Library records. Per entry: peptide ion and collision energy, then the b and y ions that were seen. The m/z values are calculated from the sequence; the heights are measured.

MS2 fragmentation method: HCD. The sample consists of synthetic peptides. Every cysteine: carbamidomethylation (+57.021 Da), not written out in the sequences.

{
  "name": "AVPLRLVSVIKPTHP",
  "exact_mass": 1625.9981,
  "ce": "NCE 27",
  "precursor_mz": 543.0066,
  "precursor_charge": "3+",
  "Mz": [116.071,171.113,346.708,451.230,579.325,680.427,692.409,728.954,749.503,756.475,836.535,935.604,1048.688],
  "intensity": [20,17,3,10,4,6,3,100,1,26,1,3,3],
  "assignment": ["y1","b2","y6^2","y4","y5","y12^2","y6","y13^2","b7","b14^2","b8","b9","b10"]
}

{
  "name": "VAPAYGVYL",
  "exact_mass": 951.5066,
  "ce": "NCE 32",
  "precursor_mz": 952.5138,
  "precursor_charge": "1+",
  "Mz": [171.113,268.166,295.165,339.203,394.234,451.255,502.266,559.287,614.318,658.356,782.408,821.419,853.445],
  "intensity": [8,34,62,38,2,3,24,100,17,43,76,8,4],
  "assignment": ["b2","b3","y2","b4","y3","y4","b5","b6","y5","b7","y7","b8","y8"]
}

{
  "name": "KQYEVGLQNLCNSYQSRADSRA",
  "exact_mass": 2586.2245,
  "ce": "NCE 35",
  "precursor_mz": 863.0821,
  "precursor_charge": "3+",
  "Mz": [246.156,257.161,333.188,338.180,381.696,420.224,448.215,519.252,549.267,648.335,675.353,705.357,707.810,764.352,818.441,821.374,885.403,941.945,970.456,1019.990,1053.507,1084.511,1166.043,1230.072],
  "intensity": [3,11,100,2,2,6,3,5,4,4,6,1,6,5,3,8,11,7,35,18,1,14,29,7],
  "assignment": ["y2","b2","y3","y6^2","y7^2","b3","y4","y5","b4","b5","y6","b6","y12^2","y13^2","b7","y14^2","y15^2","y16^2","y17^2","y18^2","y9","y19^2","y20^2","y21^2"]
}

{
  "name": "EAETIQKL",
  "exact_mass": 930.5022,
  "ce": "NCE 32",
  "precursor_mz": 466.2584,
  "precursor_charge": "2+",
  "Mz": [132.102,201.087,251.173,260.197,301.697,330.130,388.255,431.177,501.340,602.387,731.430,800.415,802.467],
  "intensity": [16,24,2,100,3,5,48,2,35,53,29,2,8],
  "assignment": ["y1","b2","y4^2","y2","y5^2","b3","y3","b4","y4","y5","y6","b7","y7"]
}

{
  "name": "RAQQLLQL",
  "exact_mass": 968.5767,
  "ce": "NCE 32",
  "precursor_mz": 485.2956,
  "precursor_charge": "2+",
  "Mz": [132.102,228.146,242.635,260.160,299.177,356.204,484.263,597.347,710.431,813.483,838.489],
  "intensity": [15,2,15,12,12,8,73,100,80,4,22],
  "assignment": ["y1","b2","b4^2","y2","b5^2","b3","b4","b5","b6","y7","b7"]
}

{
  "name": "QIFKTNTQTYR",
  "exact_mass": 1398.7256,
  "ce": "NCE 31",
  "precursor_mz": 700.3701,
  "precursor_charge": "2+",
  "Mz": [175.119,242.150,338.182,439.230,506.265,567.289,579.799,636.341,668.336,782.379,883.427,1011.522,1158.590],
  "intensity": [22,26,5,6,21,6,33,8,14,33,100,37,76],
  "assignment": ["y1","b2","y2","y3","y8^2","y4","y9^2","y10^2","y5","y6","y7","y8","y9"]
}

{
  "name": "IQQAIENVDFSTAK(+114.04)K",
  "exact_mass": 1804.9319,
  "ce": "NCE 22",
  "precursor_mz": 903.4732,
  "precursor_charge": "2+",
  "Mz": [242.150,370.208,389.251,441.246,554.330,648.367,683.372,782.902,795.436,846.931,896.484,910.463,1009.531,1011.511,1123.574,1252.617,1365.701,1436.738,1564.797],
  "intensity": [40,33,12,56,33,25,19,67,26,26,22,54,18,15,58,100,51,47,31],
  "assignment": ["b2","b3","y2","b4","b5","y5","b6","y13^2","y6","y14^2","b8","y7","y8","b9","y9","y10","y11","y12","y13"]
}

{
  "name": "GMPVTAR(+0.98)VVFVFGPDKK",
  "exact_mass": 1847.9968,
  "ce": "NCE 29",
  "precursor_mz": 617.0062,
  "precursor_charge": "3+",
  "Mz": [189.069,275.208,286.122,346.192,469.261,487.287,544.309,646.872,682.390,691.377,732.914,782.448,790.446,830.975,937.514,1036.583,1135.651],
  "intensity": [17,17,2,5,10,10,32,4,4,48,72,22,20,100,43,22,18],
  "assignment": ["b2","y2","b3","y6^2","y8^2","y4","y5","y11^2","y12^2","y6","y13^2","y14^2","y7","y15^2","y8","y9","y10"]
}